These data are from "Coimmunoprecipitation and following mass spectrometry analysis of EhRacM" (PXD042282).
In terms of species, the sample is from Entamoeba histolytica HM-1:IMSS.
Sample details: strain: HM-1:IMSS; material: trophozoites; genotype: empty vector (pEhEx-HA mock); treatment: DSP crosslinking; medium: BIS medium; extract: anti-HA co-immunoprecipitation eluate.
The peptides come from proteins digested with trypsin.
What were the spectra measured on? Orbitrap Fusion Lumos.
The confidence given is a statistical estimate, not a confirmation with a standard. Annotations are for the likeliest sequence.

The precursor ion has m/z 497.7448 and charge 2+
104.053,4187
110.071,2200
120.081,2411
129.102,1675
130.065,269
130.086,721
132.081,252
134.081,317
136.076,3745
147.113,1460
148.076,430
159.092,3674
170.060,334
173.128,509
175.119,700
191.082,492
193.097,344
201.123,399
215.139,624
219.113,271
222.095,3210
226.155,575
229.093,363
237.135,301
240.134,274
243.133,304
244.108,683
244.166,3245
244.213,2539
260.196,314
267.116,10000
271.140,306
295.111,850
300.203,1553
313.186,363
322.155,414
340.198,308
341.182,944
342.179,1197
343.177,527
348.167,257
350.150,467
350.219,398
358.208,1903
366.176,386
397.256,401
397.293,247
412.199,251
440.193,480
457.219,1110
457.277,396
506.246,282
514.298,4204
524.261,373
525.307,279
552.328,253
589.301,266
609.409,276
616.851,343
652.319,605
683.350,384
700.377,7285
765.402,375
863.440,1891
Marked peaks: 147.113 = y1+, 244.166 = y2+, 358.208 = y3+, 457.277 = y4+, 514.298 = y5+, 700.377 = y6+, 863.440 = y7+, 295.111 = b2+, 129.102 = y1-H2O+, 130.086 = y1-NH3+, 226.155 = y2-H2O+, 340.198 = y3-H2O+, 341.182 = y3-NH3+, 683.350 = y6-NH3+, 342.179 = y6-NH3++, 267.116 = a2+, 244.108 = internal WG, 271.140 = internal GVN, 322.155 = internal YW-CO, 343.177 = internal WGV, 350.150 = internal YW, 457.219 = internal WGVN, 104.053 = imm. M, 136.076 = imm. Y, 159.092 = imm. W
Proposed sequence: MYWGVNPK
P(correct): 99%
PTMs: none
Precursor error: +0.8 ppm
Matched intensity: 68%
Backbone bonds with an ion: 7 of 7
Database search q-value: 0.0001
Source protein: Nitrogen fixation protein NifU (EHI_049620, A0A8U0WQ51)
Position in protein: 60-67
Stretches of unproven order: none